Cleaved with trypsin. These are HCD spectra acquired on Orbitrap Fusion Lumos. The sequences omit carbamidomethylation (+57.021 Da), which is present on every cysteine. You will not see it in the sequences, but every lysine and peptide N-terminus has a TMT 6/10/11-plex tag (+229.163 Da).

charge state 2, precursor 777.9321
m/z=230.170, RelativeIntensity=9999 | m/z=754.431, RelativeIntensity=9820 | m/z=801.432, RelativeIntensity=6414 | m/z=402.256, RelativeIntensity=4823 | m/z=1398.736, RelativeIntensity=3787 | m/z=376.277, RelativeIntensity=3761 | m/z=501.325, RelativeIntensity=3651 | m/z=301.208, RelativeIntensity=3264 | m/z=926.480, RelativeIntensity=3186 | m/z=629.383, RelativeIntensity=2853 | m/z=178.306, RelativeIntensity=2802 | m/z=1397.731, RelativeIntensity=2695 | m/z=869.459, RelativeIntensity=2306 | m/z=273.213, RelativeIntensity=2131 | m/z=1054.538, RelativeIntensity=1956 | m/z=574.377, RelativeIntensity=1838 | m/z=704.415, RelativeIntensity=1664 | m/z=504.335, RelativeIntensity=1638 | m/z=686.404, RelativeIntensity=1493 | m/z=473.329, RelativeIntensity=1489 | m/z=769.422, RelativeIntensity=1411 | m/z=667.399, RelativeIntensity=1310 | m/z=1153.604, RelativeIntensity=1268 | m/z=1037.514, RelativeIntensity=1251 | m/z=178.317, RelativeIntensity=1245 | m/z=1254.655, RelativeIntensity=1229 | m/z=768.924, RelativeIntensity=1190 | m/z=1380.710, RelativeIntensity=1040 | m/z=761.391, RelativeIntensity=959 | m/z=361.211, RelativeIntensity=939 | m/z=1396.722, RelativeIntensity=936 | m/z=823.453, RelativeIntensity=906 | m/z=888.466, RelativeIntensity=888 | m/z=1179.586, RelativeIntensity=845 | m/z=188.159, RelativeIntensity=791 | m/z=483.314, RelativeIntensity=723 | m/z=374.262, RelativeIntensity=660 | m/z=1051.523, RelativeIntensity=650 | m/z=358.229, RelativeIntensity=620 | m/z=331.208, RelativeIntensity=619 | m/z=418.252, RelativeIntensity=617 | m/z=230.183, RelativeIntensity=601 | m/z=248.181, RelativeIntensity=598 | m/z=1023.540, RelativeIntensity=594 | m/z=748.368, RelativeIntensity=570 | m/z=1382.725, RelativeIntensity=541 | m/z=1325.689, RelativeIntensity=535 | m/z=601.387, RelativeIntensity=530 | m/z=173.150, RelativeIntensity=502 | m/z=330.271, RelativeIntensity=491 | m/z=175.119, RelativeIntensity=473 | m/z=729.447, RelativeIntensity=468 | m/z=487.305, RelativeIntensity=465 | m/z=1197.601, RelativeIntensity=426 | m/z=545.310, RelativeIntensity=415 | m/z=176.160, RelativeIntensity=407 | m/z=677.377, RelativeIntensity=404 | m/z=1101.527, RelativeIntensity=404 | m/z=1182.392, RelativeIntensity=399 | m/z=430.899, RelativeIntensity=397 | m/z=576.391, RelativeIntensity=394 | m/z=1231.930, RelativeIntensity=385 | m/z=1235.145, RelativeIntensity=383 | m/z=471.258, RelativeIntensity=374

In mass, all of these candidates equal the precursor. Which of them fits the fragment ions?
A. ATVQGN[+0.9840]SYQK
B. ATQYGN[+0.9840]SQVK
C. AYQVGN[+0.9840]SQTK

Chosen: A (ATVQGN[+0.9840]SYQK).

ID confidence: confident, 99%
Ion assignments: 230.170 tag ion, 273.213 a1, 301.208 b1, 374.262 a2, 376.277 y1, 402.256 b2, 473.329 a3, 483.314 b3-H2O, 487.305 y2-NH3, 501.325 b3, 504.335 y2, 601.387 a4, 629.383 b4, 667.399 y3, 686.404 b5, 754.431 y4, 768.924 p-H2O(2+), 769.422 p-NH3(2+), 801.432 b6, 869.459 y5, 888.466 b7, 926.480 y6, 1023.540 a8, 1037.514 y7-NH3, 1051.523 b8, 1054.538 y7, 1153.604 y8, 1179.586 b9, 1254.655 y9